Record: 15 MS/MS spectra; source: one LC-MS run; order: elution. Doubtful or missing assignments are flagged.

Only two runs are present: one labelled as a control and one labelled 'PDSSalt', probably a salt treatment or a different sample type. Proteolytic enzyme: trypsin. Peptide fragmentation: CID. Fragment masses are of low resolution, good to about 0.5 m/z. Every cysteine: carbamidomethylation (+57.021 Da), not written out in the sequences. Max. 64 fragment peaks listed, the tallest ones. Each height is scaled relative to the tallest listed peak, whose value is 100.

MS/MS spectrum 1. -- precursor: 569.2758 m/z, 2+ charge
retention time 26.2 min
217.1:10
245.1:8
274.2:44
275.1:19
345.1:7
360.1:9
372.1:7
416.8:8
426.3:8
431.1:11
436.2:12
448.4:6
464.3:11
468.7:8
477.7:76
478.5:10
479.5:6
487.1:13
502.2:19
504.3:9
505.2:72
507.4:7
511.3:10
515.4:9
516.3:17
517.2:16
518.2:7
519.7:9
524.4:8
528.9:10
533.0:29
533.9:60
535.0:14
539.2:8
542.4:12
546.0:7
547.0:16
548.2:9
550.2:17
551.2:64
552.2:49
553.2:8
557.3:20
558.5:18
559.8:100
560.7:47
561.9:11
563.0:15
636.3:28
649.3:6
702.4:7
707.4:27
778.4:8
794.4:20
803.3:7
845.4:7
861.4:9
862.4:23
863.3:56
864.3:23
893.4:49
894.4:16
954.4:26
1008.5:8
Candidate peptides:
* MLDAAAETTSK [99%]
Error: -1.1 ppm
Bonds covered: 6 of 10
What each peak is: a2 or y2-NH3 (217.1), b2 (245.1), y7-H2O++ (345.1), b3 (360.1), b4 (431.1), y4 (436.2), b5 (502.2), parent-H2O++ (559.8), y6 (636.3), b7 (702.4), y7 (707.4), y8 (778.4), b8 (803.3), y9 (893.4), y9 isotope (894.4)

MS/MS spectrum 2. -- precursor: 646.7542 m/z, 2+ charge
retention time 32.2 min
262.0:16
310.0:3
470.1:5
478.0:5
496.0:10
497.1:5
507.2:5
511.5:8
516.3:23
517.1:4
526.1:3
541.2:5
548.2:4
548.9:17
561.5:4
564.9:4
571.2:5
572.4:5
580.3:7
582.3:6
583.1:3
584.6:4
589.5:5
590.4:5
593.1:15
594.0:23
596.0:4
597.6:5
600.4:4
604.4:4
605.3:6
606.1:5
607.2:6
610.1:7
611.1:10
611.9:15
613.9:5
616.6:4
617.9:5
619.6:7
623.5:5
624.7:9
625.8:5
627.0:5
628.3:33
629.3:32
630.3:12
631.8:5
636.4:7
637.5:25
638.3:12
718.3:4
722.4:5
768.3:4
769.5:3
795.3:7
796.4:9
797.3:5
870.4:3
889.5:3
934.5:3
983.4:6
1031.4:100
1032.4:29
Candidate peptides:
* TCPSEFTCPGH [99%]
Error: -1.8 ppm
Bonds covered: 6 of 10
What each peak is: b2 (262.0), y3 (310.0), y4 (470.1), y9++ (516.3), y5 (571.2), parent-H2O++ (637.5), y6 (718.3), b6 (722.4), y8 (934.5), b8 (983.4), y9 (1031.4), y9 isotope (1032.4)

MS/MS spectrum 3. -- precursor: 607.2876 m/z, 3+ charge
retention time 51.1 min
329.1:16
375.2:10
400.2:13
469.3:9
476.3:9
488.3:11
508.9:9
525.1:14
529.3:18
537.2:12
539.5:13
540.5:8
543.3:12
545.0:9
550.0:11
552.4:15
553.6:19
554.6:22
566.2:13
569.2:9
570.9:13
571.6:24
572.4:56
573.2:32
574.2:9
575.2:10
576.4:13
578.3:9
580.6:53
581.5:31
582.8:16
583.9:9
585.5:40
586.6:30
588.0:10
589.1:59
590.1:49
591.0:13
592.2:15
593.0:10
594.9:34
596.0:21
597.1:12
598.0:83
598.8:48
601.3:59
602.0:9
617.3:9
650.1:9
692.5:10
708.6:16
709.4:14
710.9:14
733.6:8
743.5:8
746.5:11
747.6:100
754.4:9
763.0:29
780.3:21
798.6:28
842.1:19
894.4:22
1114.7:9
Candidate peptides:
* HSAPEEWGEFLHAPGR [99%]
Error: -1.5 ppm
Bonds covered: 8 of 15
What each peak is: y3 (329.1), b4-H2O (375.2), y4 (400.2), y5 (537.2), y10++ (585.5), parent-H2O+++ (601.3), b12++ (710.9), b13++ (746.5), y13++ (763.0), y14++ (798.6), y15++ (842.1), b8 (894.4)

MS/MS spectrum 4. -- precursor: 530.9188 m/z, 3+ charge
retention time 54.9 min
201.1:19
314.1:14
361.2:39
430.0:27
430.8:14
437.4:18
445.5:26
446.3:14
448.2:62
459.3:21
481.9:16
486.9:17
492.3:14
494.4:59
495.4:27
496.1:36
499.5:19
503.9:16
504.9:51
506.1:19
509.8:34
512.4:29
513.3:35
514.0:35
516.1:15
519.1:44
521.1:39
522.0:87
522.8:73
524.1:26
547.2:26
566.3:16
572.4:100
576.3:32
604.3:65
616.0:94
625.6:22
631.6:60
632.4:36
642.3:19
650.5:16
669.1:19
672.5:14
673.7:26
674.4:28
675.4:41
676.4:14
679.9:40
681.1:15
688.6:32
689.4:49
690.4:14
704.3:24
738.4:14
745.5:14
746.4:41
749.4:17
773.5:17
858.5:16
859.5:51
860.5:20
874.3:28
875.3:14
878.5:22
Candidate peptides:
* TPSDCLAELGVSADR [90%]
Error: -0.6 ppm
Bonds covered: 7 of 14
What each peak is: y3 (361.2), y4 (448.2), y9++ (459.3), b9++ (494.4), y10++ (516.1), y5 (547.2), b11++ (572.4), y6 (604.3), b12++ (616.0), b6 (674.4), y14++ or b7 (745.5), b8 (874.3), b8 isotope (875.3)

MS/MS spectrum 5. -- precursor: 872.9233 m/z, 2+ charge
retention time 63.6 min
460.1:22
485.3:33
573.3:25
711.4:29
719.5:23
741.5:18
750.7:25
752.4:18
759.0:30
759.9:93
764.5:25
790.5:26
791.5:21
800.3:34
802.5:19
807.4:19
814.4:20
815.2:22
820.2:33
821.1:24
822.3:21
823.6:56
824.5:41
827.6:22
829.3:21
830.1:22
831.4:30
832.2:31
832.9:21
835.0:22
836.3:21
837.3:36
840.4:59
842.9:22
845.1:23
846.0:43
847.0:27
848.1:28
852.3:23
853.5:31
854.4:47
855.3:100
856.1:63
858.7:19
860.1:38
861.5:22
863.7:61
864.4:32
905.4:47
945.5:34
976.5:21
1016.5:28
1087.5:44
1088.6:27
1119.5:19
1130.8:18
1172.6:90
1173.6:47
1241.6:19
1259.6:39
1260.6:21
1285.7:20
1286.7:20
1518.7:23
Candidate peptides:
* LDTENPVADAECIVAK [90%]
Error: -1.6 ppm
Bonds covered: 6 of 15
What each peak is: b5 (573.3), y6 (719.5), a7 (741.5), b7-NH3 (752.4), y14++ (759.0), y7 (790.5), b8 (840.4), parent-H2O++ (863.7), y8 (905.4), y9 (976.5), y11 (1172.6), y11 isotope (1173.6)

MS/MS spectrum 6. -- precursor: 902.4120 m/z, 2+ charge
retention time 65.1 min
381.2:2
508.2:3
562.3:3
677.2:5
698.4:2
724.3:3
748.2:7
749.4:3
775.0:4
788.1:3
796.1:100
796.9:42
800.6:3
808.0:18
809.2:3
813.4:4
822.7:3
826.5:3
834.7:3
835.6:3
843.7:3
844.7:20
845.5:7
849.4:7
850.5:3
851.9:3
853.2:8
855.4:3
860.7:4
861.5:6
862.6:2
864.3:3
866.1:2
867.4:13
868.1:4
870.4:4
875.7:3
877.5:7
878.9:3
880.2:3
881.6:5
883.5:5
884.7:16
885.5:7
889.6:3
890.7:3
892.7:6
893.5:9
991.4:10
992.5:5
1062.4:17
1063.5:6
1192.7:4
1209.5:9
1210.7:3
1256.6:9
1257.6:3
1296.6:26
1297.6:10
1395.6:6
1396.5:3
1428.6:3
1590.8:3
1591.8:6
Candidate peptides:
* GFGFVSFANEADADSAAK [99%]
Error: -0.9 ppm
Bonds covered: 10 of 17
What each peak is: a4 (381.2), b5 (508.2), y6 (562.3), y7 (677.2), y14++ (698.4), b7-H2O (724.3), y8 (748.2), y8 isotope (749.4), y16++ (800.6), b8 (813.4), parent-H2O++ (893.5), y10 (991.4), y10 isotope (992.5), y11 (1062.4), y11 isotope (1063.5), y12 (1209.5), y12 isotope (1210.7), y13 (1296.6), y13 isotope (1297.6), y14 (1395.6), y14 isotope (1396.5), b14 (1428.6)

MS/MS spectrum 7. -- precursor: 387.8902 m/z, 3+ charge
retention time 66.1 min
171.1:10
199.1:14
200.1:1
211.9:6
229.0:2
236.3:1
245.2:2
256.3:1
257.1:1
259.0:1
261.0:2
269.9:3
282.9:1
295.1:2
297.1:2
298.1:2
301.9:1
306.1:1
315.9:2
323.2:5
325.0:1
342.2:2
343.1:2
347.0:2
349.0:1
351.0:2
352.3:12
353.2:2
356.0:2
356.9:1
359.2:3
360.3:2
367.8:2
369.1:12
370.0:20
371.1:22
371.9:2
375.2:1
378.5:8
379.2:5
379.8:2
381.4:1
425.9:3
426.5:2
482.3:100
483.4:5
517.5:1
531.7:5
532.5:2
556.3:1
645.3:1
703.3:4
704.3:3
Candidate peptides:
* VVLFPFFHR [99%]
Error: -0.6 ppm
Bonds covered: 2 of 8
What each peak is: a2 (171.1), b2 (199.1), y5++ or b6++ (352.3), y7++ (482.3), y8++ (531.7)

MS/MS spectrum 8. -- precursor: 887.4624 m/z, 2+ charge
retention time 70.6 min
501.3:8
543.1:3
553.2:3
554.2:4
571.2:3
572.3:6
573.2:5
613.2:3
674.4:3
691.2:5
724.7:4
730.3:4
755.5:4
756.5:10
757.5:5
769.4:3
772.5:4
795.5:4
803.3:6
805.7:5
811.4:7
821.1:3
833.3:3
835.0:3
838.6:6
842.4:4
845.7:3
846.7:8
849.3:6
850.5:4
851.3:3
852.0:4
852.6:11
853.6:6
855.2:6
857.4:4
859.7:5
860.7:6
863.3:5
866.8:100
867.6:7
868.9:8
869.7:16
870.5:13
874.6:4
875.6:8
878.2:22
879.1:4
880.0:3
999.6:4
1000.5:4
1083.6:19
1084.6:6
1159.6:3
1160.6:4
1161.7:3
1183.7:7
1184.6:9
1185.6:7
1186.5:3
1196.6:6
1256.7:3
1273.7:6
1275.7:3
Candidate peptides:
* QGASSFLPVMALAPQEK [90%]
Error: -1.6 ppm
Bonds covered: 5 of 16
What each peak is: y4 (501.3), y5 (572.3), b7-NH3 (674.4), y7 (756.5), y7 isotope (757.5), parent-H2O++ (878.2), b10-H2O (1000.5), y10 (1083.6), y10 isotope (1084.6), b12-H2O (1184.6), y11 (1196.6), b13-NH3 (1256.7), b13 (1273.7)

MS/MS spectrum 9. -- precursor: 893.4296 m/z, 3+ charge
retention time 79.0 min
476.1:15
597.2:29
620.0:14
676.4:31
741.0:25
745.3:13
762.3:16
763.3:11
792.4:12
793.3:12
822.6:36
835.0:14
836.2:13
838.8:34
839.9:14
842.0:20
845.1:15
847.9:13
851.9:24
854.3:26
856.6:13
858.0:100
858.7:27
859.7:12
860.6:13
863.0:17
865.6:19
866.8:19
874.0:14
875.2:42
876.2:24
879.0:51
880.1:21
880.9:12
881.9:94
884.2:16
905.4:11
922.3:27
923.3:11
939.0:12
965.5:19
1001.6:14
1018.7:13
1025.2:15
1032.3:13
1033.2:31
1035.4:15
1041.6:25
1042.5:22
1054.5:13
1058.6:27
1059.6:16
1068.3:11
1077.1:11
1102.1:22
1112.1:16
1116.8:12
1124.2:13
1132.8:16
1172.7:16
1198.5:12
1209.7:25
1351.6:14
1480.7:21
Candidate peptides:
* SPVLEAPAYNPVIEYLCNNGNTDK [90%]
Error: -0.9 ppm
Bonds covered: 8 of 23
What each peak is: b6 (597.2), b12++ (620.0), b13++ (676.4), b14++ (741.0), y7-NH3 (745.3), y7 (762.3), b15++ (822.6), b16++ (879.0), y8-NH3 (905.4), y8 (922.3), y8 isotope (923.3), y9 (1035.4), y18++ (1041.6), y19++ (1077.1), y10 (1198.5), b13 (1351.6), b14 (1480.7)

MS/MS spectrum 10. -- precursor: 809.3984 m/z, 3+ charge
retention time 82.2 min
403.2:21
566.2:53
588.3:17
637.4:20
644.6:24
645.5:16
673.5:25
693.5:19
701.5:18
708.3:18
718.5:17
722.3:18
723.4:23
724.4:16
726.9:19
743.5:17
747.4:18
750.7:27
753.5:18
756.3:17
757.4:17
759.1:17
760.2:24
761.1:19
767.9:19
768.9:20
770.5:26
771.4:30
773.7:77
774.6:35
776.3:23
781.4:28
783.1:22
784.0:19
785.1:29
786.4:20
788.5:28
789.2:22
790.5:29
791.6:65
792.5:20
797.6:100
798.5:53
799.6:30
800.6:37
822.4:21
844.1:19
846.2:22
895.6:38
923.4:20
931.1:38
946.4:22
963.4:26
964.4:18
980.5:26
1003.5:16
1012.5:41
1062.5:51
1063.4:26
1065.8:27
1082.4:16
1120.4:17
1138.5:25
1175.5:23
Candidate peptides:
* YDDNDVVAAVILGTGTNAAYVER [99%]
Error: -1.1 ppm
Bonds covered: 14 of 22
What each peak is: y3 (403.2), y4 (566.2), b11++ (588.3), y5 (637.4), b13++ (673.5), y6 (708.3), b6 (722.3), b15-H2O++ (743.5), y15++ (767.9), y7 (822.4), b18++ (895.6), y8 (923.4), b19++ (931.1), b9 (963.4), b9 isotope (964.4), y9 (980.5), b20-H2O++ (1003.5), b20++ (1012.5), b10 (1062.5), b10 isotope (1063.4), y11 (1138.5), b11 (1175.5)

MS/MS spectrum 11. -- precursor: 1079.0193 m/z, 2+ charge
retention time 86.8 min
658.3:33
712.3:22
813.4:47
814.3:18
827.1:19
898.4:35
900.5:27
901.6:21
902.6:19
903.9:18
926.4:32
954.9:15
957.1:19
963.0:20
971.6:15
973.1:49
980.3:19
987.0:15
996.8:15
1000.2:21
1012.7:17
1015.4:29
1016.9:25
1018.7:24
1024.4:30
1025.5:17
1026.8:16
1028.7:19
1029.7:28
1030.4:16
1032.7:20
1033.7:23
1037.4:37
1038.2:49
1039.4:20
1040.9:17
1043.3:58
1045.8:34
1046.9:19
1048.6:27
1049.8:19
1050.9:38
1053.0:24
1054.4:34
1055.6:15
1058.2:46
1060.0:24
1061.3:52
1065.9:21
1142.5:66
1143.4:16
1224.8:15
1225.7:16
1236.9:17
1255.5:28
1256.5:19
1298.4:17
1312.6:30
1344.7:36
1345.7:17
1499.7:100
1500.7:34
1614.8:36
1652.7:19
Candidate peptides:
* VLMQADPFLSELTNMYER [99%]
Error: -1.9 ppm
Bonds covered: 9 of 17
What each peak is: b6 (658.3), y5 (712.3), y6 (813.4), y6 isotope (814.3), y7 (926.4), y16++ (973.1), b9 (1015.4), y17++ (1029.7), y9 (1142.5), y9 isotope (1143.4), y10 (1255.5), y10 isotope (1256.5), b12 (1344.7), b12 isotope (1345.7), y12 (1499.7), y12 isotope (1500.7), y13 (1614.8)

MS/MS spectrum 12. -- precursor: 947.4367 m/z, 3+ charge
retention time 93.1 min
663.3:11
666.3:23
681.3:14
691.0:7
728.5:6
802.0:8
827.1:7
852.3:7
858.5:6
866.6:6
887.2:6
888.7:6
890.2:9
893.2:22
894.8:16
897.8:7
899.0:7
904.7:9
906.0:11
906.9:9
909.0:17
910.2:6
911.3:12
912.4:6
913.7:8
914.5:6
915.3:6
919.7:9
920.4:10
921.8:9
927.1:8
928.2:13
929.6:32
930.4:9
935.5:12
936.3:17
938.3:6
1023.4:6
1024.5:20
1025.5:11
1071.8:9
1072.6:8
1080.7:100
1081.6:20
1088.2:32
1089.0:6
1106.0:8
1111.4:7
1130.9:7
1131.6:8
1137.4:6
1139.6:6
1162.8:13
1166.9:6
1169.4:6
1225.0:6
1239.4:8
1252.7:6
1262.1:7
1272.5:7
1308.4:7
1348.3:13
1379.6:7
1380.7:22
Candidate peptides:
* TYVDTTPGEFDSFQDIMNLYEGGIK [90%]
Error: -0.6 ppm
Bonds covered: 8 of 24
What each peak is: b6-H2O (663.3), y6 (666.3), b6 (681.3), y12++ (691.0), b15++ (852.3), b16++ (909.0), y9 (1024.5), y9 isotope (1025.5), y19++ (1080.7), b19++ (1088.2), b10 (1111.4), y20++ (1130.9), b21-H2O++ (1225.0), y11 (1252.7), y12 (1380.7)

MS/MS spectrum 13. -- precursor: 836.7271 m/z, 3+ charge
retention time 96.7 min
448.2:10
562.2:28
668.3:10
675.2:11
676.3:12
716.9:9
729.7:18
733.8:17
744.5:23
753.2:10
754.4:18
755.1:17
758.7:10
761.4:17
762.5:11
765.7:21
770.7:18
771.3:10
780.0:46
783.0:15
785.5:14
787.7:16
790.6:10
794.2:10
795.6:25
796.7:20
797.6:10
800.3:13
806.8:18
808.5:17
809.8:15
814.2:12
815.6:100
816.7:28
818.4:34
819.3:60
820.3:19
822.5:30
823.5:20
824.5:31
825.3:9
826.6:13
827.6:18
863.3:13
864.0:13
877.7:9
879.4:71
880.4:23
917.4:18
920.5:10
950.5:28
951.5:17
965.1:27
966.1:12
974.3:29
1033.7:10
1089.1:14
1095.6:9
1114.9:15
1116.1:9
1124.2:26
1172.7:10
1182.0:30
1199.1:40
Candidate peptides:
* RDYADLTAYFAEAAAGFLNDADK [90%]
Error: -0.4 ppm
Bonds covered: 8 of 22
What each peak is: y4 (448.2), y5 (562.2), y6 (675.2), b13++ (744.5), b14++ (780.0), b15++ (815.6), b7-NH3 (818.4), y7 (822.5), y7 isotope (823.5), y8 (879.4), y8 isotope (880.4), b17++ (917.4), y9 (950.5), y9 isotope (951.5), b18++ (974.3), b21++ (1124.2)

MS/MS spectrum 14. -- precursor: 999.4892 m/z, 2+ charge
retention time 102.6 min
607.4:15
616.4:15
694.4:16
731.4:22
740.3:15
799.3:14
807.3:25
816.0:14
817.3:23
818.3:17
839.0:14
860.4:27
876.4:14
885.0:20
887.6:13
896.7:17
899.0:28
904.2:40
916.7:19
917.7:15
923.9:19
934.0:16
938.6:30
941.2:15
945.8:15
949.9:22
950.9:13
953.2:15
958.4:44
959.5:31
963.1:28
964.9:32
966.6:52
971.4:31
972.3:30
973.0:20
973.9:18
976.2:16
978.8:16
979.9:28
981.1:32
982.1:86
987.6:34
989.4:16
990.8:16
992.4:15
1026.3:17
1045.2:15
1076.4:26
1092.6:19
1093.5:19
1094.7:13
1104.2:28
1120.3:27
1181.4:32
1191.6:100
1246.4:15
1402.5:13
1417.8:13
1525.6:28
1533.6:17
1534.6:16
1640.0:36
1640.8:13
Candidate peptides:
* GCFSELISLMESGLGLER [90%]
Error: +2.0 ppm
Bonds covered: 7 of 17
What each peak is: b6 (694.4), y7 (731.4), b7 (807.3), y15++ (817.3), y8 (860.4), b8-H2O (876.4), y17++ (971.4), b9-H2O (989.4), y11 (1191.6), y13 (1417.8)

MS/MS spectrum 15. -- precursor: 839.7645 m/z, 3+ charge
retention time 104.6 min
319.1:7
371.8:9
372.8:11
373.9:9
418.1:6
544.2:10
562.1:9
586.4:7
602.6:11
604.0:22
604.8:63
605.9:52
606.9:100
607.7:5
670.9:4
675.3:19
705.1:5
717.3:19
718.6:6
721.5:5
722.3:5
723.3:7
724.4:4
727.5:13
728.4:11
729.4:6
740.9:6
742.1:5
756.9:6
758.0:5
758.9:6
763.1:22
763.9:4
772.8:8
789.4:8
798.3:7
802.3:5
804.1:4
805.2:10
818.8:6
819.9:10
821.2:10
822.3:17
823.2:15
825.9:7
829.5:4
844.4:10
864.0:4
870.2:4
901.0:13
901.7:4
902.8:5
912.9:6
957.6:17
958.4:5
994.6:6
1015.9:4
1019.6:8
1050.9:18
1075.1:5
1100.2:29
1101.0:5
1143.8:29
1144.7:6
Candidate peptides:
* AAGEIGSAAPEEASLVAYLIDAVSGR [60%]
What each peak is: y3 (319.1), y4 (418.1), y7 (717.3), b16++ (727.5), b17++ (763.1), b18++ (844.4), b19++ (901.0), b20++ or y19-H2O++ (957.6), b22++ (1050.9), b23++ (1100.2), b24++ (1143.8)